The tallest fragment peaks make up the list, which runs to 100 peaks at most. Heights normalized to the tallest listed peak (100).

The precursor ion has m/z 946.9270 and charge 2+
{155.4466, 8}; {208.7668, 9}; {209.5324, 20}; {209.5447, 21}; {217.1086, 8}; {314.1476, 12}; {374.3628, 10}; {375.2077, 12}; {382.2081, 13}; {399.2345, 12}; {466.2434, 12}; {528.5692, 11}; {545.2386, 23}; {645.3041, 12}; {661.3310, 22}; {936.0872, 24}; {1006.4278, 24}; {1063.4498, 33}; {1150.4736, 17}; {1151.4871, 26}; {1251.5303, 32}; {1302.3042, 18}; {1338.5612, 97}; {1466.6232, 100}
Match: AGLGGAGASTSGSSGACGFSYK
Conf.: 90%
Elemental formula: C78H121N23O30S; Monoisotopic mass: 1891.8370 Da; Explained intensity: 55%; Cleavages seen: 6 of 21; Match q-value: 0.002; Protein match: Melanoma-associated antigen D2 (MAGED2, Q9UNF1); Organism: Homo sapiens; Neutral mass: 1891.839 Da; Order not shown by the fragments: A1-A6, G7-A8, S13-K22
Assigned peaks: 466.24 b7-H2O, 1006.43 y10, 1063.45 y11, 1150.47 y12, 1251.53 y13, 1338.56 y14, 1466.62 y16

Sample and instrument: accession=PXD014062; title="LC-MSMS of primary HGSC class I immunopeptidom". The sample originates from Homo sapiens. Experimental condition: material: ovarian tumor tissue; clinical group: high-grade serous ovarian carcinoma; extract: MHC class I immunoprecipitated peptides (W6/32). The analysis was done without digesting the sample with a protease. Note that the instrument was Q Exactive HF.